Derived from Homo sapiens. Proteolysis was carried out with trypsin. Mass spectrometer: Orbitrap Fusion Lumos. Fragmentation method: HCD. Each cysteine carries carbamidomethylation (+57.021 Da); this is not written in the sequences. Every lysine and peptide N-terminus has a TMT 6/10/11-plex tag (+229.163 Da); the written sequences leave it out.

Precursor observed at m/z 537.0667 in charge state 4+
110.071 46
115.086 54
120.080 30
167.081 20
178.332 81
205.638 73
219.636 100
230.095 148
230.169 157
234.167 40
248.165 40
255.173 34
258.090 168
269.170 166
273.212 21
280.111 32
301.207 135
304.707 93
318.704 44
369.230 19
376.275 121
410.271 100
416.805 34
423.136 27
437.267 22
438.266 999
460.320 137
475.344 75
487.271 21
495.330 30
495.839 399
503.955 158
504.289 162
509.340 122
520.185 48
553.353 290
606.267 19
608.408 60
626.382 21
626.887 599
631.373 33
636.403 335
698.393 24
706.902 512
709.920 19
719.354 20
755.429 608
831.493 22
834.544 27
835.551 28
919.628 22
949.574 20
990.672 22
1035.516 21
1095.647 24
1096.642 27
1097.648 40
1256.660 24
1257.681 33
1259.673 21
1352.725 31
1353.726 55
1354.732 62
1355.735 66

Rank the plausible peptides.
AHVVPCFDASKVK [0.99]

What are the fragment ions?
y1 (376.275) | y2 (475.344) | y3++ (416.805) | y4 (919.628) | y4++ (460.320) | y5 (990.672) | y5++ (495.839) | y6++ (553.353) | y7++ (626.887) | y8++ (706.902) | y9++ (755.429) | y9+++ (503.955) | b1 (301.207) | b2 (438.266) | b2++ (219.636) | b3++ (269.170) | b4 (636.403) | b4++ (318.704) | y8-NH3++ (698.393) | a1 (273.212) | a2 (410.271) | a3 (509.340) | a4 (608.408) | internal PC-CO (230.095) | internal PC (258.090) | internal CFD (423.136) | internal PCFD (520.185) | immonium H (110.071) | immonium F (120.080) | intact tag (230.169) | y9+++ 13C (504.289)